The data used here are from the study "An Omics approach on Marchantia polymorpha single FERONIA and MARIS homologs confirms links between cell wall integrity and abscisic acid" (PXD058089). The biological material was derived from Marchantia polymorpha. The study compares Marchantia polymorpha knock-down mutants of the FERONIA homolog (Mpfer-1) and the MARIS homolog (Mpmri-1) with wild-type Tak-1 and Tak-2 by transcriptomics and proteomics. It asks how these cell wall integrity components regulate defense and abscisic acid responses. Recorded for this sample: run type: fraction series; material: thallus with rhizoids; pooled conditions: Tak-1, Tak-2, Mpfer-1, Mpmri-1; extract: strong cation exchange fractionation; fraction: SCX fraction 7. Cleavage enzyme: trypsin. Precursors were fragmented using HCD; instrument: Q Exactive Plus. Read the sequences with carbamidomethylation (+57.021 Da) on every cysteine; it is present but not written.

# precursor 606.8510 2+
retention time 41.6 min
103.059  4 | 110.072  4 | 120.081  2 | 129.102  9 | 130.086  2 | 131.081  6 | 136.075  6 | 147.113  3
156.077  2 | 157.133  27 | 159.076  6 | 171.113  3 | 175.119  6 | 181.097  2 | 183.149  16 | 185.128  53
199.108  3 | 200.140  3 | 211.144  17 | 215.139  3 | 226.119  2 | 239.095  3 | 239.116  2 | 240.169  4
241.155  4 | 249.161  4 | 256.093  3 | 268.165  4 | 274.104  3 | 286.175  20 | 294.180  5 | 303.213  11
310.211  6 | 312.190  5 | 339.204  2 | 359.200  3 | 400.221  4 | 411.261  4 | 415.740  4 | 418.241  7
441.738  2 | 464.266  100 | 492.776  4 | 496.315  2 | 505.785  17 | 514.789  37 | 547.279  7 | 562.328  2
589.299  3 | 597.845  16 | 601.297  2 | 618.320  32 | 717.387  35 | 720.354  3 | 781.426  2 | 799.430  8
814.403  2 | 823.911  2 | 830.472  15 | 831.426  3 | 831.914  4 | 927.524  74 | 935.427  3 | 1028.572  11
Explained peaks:
ion	m/z
y1 +K	147.113
y2 +R	303.213
y3 +D	418.241
y4 +E	547.279
y5 +A	618.320
y6 +V	717.387
y6++	359.200
y7 +L	830.472
y7++	415.740
y8 +P	927.524
y8++	464.266
y9 +T	1028.572
y9++	514.789
b2 +AL	185.128
b3 +T	286.175
b5 +PL	496.315
y1-H2O	129.102
y1-NH3	130.086
y5-NH3	601.297
y9-H2O++	505.785
y10-H2O++	562.328
b3-H2O	268.165
a2	157.133
p-H2O++	597.845
int(VA)	171.113
int(TP-H2O)	181.097
int(PL-CO)	183.149
int(TP)	199.108
int(PL)	211.144
int(LT)	215.139
int(LTP-H2O)	294.180
int(PLV)	310.211
int(LTP)	312.190
int(TPLV)	411.261
Match: ALTPLVAEDRK, probability 0.99
Modifications: none | Mass error: +0.0 ppm | Intensity explained: 84% | Cleavages seen: 9 of 10 | From protein: TCTP domain-containing protein (AXG93_1658s1020, A0A176WN70) | Location: 97-107 | Measured neutral mass: 1211.687 Da | Stretches of unproven order: A1-L2